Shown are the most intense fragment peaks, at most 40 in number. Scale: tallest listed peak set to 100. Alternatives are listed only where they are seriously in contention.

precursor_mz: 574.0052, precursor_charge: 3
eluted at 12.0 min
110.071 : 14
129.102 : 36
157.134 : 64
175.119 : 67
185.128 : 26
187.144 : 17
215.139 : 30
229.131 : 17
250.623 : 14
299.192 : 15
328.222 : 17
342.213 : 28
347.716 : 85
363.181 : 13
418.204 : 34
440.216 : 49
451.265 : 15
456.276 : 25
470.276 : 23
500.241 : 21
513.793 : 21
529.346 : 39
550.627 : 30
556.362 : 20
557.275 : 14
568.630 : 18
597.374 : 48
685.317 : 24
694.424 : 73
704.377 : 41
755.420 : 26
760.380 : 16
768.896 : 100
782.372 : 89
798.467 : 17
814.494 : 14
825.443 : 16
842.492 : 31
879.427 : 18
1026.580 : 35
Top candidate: KKVVVEDLDPPAGKPK [fairly high]
Mods: none
Mass error: +0.4 ppm
Backbone bonds with an ion: 5 of 15
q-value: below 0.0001
Species: Akkermansia muciniphila
Observed mass: 1718.994 Da
Fragment annotation: 129.102 is b2++, 299.192 is y6++, 347.716 is y7++, 451.265 is PPAGK internal, 456.276 is b8++, 513.793 is b9++, 597.374 is y6+, 694.424 is y7+, 798.467 is b7+, 1026.580 is b9+
Further peaks fit a co-eluting peptide: ALEKRPFPPGQHGMR, 3+, precursor 574.30. Ions: 175.119 is y1+, 185.128 is b2+, 363.181 is y3+, 500.241 is y4+, 685.317 is y6+, 782.372 is y7+, 842.492 is b7+, 879.427 is y8+

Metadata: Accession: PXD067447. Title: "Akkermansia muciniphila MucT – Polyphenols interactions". This one is from Akkermansia muciniphila ATCC BAA-835. Sample details: strain: MucT (ATCC BAA-835); material: cells; medium: basal medium; treatment: vehicle control; time: 12 h. The proteins underwent trypsin digestion. Peptides were fragmented with HCD and the spectra were recorded on Orbitrap Exploris 480.